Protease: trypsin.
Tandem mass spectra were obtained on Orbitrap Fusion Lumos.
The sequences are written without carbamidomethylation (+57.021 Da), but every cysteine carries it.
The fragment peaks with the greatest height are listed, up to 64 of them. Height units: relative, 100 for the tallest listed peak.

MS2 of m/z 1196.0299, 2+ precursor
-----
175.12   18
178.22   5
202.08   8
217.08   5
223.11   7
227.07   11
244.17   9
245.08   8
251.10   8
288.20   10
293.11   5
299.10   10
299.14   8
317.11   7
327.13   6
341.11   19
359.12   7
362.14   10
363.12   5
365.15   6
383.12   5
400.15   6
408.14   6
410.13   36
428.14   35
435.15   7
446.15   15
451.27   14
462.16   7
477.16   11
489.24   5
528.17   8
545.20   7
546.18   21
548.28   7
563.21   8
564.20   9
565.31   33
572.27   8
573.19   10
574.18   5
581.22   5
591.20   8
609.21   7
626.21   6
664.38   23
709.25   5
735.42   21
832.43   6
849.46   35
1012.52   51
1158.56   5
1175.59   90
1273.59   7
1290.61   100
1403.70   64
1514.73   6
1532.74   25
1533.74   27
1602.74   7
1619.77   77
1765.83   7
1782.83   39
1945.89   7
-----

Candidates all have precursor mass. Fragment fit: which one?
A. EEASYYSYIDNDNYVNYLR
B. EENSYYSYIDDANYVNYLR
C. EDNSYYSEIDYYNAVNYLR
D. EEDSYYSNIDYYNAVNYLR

Candidate C. For the b and y ions, the match counts are 5 for A, 6 for B, 19 for C and 11 for D.

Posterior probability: 0.99
Fragment annotation: 175.12 = y(1); 288.20 = y(2); 451.27 = y(3); 565.31 = y(4); 664.38 = y(5); 735.42 = y(6); 849.46 = y(7); 1012.52 = y(8); 1175.59 = y(9); 1290.61 = y(10); 1403.70 = y(11); 1532.74 = y(12); 1619.77 = y(13); 1782.83 = y(14); 1945.89 = y(15); 245.08 = b(2); 359.12 = b(3); 446.15 = b(4); 609.21 = b(5); 548.28 = y(4)-NH3; 832.43 = y(7)-NH3; 1158.56 = y(9)-NH3; 1273.59 = y(10)-NH3; 1514.73 = y(12)-H2O; 1602.74 = y(13)-NH3; 227.07 = b(2)-H2O; 341.11 = b(3)-H2O; 428.14 = b(4)-H2O; 591.20 = b(5)-H2O; 217.08 = a(2); 581.22 = a(5); 202.08 = int. NS; 223.11 = int. SY-CO; 251.10 = int. SY; 299.10 = int. DNS-H2O; 299.14 = int. YY-CO; 317.11 = int. DNS; 327.13 = int. YY; 365.15 = int. NSY; 1533.74 = y(12) M+1